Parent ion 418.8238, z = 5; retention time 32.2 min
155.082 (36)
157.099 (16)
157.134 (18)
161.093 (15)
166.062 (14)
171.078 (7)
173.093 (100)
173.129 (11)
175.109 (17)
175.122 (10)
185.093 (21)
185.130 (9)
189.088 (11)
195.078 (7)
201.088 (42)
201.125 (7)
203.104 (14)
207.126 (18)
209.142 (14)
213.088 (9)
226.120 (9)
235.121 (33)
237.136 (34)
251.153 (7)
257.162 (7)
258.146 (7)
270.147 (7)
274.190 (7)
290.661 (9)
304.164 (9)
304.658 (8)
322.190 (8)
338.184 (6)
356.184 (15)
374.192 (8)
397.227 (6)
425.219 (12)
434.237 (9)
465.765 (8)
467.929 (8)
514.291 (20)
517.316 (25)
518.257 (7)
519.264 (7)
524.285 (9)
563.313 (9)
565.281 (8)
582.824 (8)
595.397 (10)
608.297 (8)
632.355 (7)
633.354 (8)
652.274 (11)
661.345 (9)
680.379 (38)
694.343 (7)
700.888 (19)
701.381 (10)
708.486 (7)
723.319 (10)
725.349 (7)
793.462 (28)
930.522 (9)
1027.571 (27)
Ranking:
#1 AETTSTVHVHPHLYGK[Carbamidomethyl]QK [moderate, 75%]
#2 another sequence or form [very low, 25%]
Precursor neutral mass: 2089.083 Da
Fragment ions:
155.082 (36) [?]
157.099 (16) [?]
157.134 (18) [?]
161.093 (15) [?]
166.062 (14) [?]
171.078 (7) [?]
173.093 (100) [a2]
173.129 (11) [?]
175.109 (17) [?]
175.122 (10) [?]
185.093 (21) [?]
185.130 (9) [?]
189.088 (11) [?]
195.078 (7) [?]
201.088 (42) [b2]
201.125 (7) [?]
203.104 (14) [?]
207.126 (18) [?]
209.142 (14) [?]
213.088 (9) [?]
226.120 (9) [?]
235.121 (33) [?]
237.136 (34) [?]
251.153 (7) [?]
257.162 (7) [y2-H2O]
258.146 (7) [y2-NH3]
270.147 (7) [?]
274.190 (7) [?]
290.661 (9) [?]
304.164 (9) [?]
304.658 (8) [?]
322.190 (8) [?]
338.184 (6) [int TVH]
356.184 (15) [?]
374.192 (8) [?]
397.227 (6) [?]
425.219 (12) [int STVH]
434.237 (9) [?]
465.765 (8) [y7 2+]
467.929 (8) [?]
514.291 (20) [y8 2+]
517.316 (25) [y4]
518.257 (7) [?]
519.264 (7) [?]
524.285 (9) [?]
563.313 (9) [y14 3+]
565.281 (8) [?]
582.824 (8) [y9 2+]
595.397 (10) [?]
608.297 (8) [?]
632.355 (7) [y10 2+]
633.354 (8) [?]
652.274 (11) [?]
661.345 (9) [?]
680.379 (38) [y5]
694.343 (7) [?]
700.888 (19) [y11 2+]
701.381 (10) [?]
708.486 (7) [?]
723.319 (10) [?]
725.349 (7) [?]
793.462 (28) [y6]
930.522 (9) [y7]
1027.571 (27) [y8]

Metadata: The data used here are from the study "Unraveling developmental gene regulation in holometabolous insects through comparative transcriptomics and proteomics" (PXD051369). Species of origin: Bombyx mori. Sample conditions: material: whole animal; time: egg, freshly laid (white); stage: egg. Digestion of the proteins employed trypsin. Data were collected with HCD fragmentation on Orbitrap Exploris 480.